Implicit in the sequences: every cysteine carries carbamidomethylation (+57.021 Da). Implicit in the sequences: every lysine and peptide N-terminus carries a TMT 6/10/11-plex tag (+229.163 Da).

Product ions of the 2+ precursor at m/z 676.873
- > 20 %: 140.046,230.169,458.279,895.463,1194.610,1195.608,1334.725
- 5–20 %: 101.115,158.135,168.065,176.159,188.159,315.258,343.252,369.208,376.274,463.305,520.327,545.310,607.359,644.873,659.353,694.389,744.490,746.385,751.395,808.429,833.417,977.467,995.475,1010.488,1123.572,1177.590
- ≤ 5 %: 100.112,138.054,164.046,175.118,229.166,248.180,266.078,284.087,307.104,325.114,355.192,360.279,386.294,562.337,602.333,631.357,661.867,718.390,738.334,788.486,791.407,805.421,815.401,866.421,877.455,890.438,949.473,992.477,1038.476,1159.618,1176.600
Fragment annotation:
- y1, 376.274
- y2, 463.305
- y3, 520.327
- y4, 607.359
- y5, 694.389
- y6, 808.429
- y7, 895.463
- y8, 1010.488
- b1, 343.252
- b2, 458.279
- b3, 545.310
- b4, 659.353
- b5, 746.385
- b6, 833.417
- b7, 890.438
- b8, 977.467
- y6-NH3, 791.407
- y7-H2O, 877.455
- y8-H2O, 992.477
- b6-H2O, 815.401
- a1, 315.258
- a4, 631.357
- a5, 718.390
- a6, 805.421
- a8, 949.473
- whole tag, 230.169
Candidate peptides: {"LDSNSSGSK": "high, 99%"}
Modifications: only the fixed ones | Monoisotopic mass: 1351.7349 Da | Matched intensity: 49% | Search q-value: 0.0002 | Order taken from the database: none

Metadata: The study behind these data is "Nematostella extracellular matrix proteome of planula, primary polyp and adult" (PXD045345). Source species: Nematostella vectensis. Recorded for this sample: material: decellularized mesoglea (extracellular matrix). Cleavage enzyme: trypsin. Analysis was carried out on Q Exactive.